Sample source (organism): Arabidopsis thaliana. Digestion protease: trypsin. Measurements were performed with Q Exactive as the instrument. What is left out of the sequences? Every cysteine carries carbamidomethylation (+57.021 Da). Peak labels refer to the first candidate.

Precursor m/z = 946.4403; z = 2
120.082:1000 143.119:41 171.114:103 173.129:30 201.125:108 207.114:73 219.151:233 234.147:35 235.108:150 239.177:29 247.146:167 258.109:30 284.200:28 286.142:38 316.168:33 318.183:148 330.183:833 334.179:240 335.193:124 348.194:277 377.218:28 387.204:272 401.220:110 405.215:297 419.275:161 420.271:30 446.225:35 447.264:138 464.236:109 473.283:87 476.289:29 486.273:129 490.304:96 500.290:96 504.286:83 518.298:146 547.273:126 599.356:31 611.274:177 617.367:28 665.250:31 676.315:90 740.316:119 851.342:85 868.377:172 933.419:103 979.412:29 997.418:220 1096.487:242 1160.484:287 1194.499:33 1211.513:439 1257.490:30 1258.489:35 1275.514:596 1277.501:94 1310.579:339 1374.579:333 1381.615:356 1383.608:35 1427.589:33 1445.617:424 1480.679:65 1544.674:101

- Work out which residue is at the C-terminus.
  Lysine (K)

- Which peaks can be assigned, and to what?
  234.147 y2+, 335.193 y3+, 464.236 y4+, 611.274 y5+, 740.316 y6+, 868.377 y7+, 997.418 y8+, 1160.484 y9+, 1275.514 y10+, 1374.579 y11+, 1445.617 y12+, 1544.674 y13+, 201.125 b2+, 348.194 b3+, 447.264 b4+, 518.298 b5+, 617.367 b6+, 446.225 y4-H2O+, 547.273 y5-CH4SO+, 676.315 y6-CH4SO+, 851.342 y7-NH3+, 933.419 y8-CH4SO+, 979.412 y8-H2O+, 1096.487 y9-CH4SO+, 1211.513 y10-CH4SO+, 1257.490 y10-H2O+, 1258.489 y10-NH3+, 1310.579 y11-CH4SO+, 1381.615 y12-CH4SO+, 1427.589 y12-H2O+, 1480.679 y13-CH4SO+, 330.183 b3-H2O+, 500.290 b5-H2O+, 599.356 b6-H2O+, 173.129 a2+, 490.304 a5+, 143.119 int(VA-CO), 171.114 int(VA), 207.114 int(SF-CO), 219.151 int(FV-CO), 235.108 int(SF), 247.146 int(FV), 258.109 int(EQ), 286.142 int(AVD), 316.168 int(SFV-H2O), 318.183 int(FVA), 334.179 int(SFV), 405.215 int(SFVA), 120.082 Imm-F

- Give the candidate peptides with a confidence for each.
  LSFVAVDYEQEM(+15.99)ETSK
Confidence: confident

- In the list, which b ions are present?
  b2, b3, b4, b5 and b6.